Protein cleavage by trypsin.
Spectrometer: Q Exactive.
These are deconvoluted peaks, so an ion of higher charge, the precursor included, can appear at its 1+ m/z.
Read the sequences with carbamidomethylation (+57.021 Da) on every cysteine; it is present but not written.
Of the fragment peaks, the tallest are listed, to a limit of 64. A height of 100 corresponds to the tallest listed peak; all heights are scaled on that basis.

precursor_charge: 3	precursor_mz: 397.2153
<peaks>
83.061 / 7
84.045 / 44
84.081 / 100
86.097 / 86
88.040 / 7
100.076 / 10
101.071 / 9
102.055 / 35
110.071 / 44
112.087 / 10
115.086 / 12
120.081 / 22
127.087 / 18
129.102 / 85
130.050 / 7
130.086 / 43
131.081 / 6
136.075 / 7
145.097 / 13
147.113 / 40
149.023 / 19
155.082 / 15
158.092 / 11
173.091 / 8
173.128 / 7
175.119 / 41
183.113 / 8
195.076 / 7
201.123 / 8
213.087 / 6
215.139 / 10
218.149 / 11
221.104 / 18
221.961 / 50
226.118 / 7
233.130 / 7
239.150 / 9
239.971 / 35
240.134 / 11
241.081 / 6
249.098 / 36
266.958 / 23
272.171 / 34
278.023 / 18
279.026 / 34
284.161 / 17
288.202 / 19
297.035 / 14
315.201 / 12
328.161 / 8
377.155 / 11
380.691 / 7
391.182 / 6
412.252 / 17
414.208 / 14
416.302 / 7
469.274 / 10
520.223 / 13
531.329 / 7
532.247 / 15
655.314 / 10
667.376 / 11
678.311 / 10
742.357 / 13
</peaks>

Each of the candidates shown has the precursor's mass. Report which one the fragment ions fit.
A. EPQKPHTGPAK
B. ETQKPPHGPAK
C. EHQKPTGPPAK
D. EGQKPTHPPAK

C

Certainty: 99%
Fragment matches: {"84.081": "immonium K-NH3", "129.102": "y1-H2O", "110.071": "immonium H", "84.045": "immonium E-H2O", "130.086": "y1-NH3", "147.113": "y1", "249.098": "b2-H2O", "102.055": "a1", "412.252": "y4", "315.201": "y3", "377.155": "b3-H2O", "218.149": "y2", "667.376": "y7", "469.274": "y5", "101.071": "immonium Q", "201.123": "y2-NH3", "380.691": "b7-H2O^2+"}